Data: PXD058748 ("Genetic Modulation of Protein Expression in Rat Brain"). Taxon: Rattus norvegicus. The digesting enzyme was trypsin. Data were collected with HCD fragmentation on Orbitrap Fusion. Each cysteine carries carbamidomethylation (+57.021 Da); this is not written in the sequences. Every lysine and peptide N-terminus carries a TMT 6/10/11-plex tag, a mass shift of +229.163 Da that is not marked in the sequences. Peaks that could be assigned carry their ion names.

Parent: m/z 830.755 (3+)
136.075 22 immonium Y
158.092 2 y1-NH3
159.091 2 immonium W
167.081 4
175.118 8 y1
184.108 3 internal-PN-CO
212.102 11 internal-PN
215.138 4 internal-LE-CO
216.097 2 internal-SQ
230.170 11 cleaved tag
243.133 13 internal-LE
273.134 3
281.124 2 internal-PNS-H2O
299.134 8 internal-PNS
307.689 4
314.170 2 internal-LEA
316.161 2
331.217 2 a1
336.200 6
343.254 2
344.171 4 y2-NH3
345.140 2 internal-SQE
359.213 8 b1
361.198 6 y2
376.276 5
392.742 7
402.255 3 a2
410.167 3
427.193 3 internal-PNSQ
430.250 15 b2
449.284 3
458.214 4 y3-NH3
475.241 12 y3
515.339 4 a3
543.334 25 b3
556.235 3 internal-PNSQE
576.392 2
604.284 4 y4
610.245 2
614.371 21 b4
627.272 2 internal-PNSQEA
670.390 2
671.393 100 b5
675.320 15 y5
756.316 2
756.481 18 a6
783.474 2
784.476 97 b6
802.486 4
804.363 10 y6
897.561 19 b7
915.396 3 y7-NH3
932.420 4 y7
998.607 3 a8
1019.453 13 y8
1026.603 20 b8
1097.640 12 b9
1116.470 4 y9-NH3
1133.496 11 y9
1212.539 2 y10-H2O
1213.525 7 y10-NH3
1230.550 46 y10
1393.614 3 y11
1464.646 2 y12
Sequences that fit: {"EALAGLLEAYPNSQEAENWR": "very high"}
Modifications: only the fixed ones
Explained intensity: 92%
From protein: Microtubule-actin cross-linking factor 1 (Macf1, D3ZHV2)
Location: 2462-2481
Species: Rattus norvegicus